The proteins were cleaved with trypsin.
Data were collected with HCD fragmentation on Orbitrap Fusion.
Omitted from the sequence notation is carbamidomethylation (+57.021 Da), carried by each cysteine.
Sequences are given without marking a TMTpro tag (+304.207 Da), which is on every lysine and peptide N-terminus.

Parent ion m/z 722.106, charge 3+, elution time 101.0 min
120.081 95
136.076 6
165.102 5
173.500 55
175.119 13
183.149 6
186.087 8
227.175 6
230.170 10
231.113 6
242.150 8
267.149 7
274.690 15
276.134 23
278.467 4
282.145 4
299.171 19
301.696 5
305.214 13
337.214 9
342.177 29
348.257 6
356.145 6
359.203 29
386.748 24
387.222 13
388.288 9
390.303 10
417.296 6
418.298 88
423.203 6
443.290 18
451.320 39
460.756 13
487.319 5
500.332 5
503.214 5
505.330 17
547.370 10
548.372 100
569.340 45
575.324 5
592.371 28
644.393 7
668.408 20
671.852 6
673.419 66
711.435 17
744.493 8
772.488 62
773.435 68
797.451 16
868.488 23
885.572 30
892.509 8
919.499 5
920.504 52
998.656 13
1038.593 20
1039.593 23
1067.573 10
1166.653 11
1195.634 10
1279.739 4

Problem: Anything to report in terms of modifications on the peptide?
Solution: None to report.

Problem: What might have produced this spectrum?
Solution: LSPAVLLQGLAEVPIPSR [0.99]

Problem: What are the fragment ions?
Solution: 175.12 is y1 | 359.20 is y3 | 569.34 is y5 | 668.41 is y6 | 797.45 is y7 | 868.49 is y8 | 1038.59 is y10 | 1166.65 is y11 | 1279.74 is y12 | 418.30 is b1 | 505.33 is b2 | 673.42 is b4 | 772.49 is b5 | 885.57 is b6 | 998.66 is b7 | 342.18 is y3-17 | 487.32 is b2-18 | 390.30 is a1 | 744.49 is a5 | 242.15 is internal GLA | 299.17 is internal LQG | 305.21 is whole tag | 1039.59 is y10+i